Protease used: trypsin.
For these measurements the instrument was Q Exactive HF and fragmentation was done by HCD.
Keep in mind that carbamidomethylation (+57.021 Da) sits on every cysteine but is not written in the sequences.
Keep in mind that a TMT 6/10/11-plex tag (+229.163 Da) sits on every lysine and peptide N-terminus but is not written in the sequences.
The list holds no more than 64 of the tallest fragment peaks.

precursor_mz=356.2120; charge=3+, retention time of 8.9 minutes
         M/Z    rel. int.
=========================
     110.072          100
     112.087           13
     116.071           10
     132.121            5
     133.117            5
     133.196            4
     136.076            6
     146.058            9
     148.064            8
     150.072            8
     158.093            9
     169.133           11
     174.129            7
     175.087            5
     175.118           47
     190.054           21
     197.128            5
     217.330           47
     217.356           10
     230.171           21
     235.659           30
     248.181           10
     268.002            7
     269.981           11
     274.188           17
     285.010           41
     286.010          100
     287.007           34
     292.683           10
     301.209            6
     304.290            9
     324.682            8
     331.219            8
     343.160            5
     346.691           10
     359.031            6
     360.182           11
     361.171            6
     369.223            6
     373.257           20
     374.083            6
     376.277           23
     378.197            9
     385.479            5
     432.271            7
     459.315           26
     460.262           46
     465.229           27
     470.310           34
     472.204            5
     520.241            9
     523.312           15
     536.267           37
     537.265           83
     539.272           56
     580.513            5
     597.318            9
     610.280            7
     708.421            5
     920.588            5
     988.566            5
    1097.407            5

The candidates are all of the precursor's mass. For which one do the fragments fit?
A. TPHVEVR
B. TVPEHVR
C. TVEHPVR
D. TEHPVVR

D fits best. Matches among the b and y ions: 3 for A, 3 for B, 3 for C and 8 for D.

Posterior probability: 0.99
Fragment annotation: 110.072 = imm(H); 175.118 = y1; 460.262 = b2; 470.310 = y4; 235.659 = y4++; 230.171 = tag ion; 373.257 = y3; 274.188 = y2; 112.087 = imm(R-NH3); 158.093 = y1-NH3; 597.318 = b3; 331.219 = b1; 432.271 = a2